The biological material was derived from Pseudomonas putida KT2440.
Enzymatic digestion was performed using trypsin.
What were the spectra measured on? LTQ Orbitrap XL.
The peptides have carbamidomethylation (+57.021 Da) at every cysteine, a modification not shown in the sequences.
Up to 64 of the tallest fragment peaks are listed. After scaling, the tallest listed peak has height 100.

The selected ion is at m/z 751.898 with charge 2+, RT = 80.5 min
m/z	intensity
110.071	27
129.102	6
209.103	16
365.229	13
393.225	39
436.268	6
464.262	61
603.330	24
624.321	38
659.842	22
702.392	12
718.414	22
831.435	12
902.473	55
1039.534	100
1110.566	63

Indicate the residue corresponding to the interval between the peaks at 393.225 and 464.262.
They sit 71.037 apart, and that matches alanine (A) (residue mass 71.037).

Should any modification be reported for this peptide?
The answer is no.

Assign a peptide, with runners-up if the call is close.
{"ALAHAHAEVPMLSR": "near certain"}

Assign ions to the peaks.
110.071 -> H immonium; 209.103 -> int(AH); 365.229 -> a4; 393.225 -> b4; 436.268 -> a5; 464.262 -> b5; 603.330 -> y5; 624.321 -> y11++; 659.842 -> y12++; 702.392 -> y6; 831.435 -> y7; 902.473 -> y8; 1039.534 -> y9; 1110.566 -> y10

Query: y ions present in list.
y5, y6, y7, y8, y9, y10, y11 and y12.

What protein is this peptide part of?
Adenylosuccinate lyase (purB, Q88FR7), residues 156 to 169.